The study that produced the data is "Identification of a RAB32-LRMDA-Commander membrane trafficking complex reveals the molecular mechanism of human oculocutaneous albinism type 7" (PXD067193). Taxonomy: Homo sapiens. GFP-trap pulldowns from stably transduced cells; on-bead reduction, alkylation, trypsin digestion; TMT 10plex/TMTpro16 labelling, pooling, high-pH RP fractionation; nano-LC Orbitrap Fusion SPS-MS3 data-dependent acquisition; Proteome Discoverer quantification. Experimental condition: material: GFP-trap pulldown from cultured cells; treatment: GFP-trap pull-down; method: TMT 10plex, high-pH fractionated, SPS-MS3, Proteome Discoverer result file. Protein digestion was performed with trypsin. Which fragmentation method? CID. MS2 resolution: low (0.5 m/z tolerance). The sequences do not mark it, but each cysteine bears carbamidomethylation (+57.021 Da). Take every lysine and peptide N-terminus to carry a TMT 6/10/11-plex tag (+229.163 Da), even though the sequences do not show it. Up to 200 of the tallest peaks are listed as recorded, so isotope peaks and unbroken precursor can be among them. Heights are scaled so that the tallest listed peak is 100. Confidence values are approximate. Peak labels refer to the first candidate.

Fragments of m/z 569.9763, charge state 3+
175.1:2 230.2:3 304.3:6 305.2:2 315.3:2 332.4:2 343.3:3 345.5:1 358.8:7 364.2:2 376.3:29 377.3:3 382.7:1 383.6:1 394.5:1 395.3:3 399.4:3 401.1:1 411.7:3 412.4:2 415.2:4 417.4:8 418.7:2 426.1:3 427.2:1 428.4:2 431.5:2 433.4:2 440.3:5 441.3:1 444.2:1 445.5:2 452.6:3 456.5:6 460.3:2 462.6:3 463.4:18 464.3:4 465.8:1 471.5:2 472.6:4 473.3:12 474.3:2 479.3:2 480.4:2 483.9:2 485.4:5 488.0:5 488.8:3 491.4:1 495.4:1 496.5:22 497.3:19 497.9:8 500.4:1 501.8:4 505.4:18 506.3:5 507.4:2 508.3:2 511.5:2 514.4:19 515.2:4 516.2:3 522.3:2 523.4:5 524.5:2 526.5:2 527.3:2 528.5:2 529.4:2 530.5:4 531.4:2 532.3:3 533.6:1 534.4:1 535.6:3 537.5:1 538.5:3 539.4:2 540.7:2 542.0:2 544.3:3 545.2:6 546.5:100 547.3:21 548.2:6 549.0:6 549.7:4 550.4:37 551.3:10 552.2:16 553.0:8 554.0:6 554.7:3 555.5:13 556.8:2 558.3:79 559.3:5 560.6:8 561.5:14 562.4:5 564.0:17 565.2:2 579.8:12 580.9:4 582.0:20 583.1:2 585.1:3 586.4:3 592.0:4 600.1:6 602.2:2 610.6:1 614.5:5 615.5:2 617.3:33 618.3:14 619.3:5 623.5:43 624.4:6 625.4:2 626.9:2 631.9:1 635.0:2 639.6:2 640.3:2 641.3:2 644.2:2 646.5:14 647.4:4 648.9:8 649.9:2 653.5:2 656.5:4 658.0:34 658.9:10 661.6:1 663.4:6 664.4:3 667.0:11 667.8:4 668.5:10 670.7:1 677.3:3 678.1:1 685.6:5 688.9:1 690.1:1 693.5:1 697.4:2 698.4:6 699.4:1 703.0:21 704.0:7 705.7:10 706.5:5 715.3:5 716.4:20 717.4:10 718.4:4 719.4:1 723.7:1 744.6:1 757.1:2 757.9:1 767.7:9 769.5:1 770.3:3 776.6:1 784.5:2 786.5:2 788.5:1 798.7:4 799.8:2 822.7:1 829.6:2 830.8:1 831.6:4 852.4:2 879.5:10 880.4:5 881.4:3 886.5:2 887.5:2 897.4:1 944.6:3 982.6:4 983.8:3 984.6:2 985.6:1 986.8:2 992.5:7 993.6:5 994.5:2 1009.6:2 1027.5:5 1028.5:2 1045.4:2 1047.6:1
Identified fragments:
  175.1 y1 +R
  304.3 y2 +E
  417.4 y3 +I
  617.3 y5 +AE
  716.4 y6 +V
  886.5 y8 +GL
  658.0 y12^2+
  879.5 b6
  992.5 b7 +L
  582.0 b9^2+ +VA
  646.5 b10^2+ +E
  703.0 b11^2+ +I
  767.7 b12^2+ +E
  561.5 b3-H2O
  546.5 y4 or b8^2+
  564.0 precursor-H2O^3+
  562.4 b3-H2O 13C
  618.3 y5 13C
  717.4 y6 13C
  880.4 b6 13C
  993.6 b7 13C
What it could be:
* YSVNEGLVAEIER, 0.99
PTMs: only the fixed ones; Precursor error: +1.7 ppm; Explained intensity: 29%; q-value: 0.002; Taxon: Homo sapiens; Neutral mass: 1706.907 Da; Order not fixed by the main ion series: S2-E5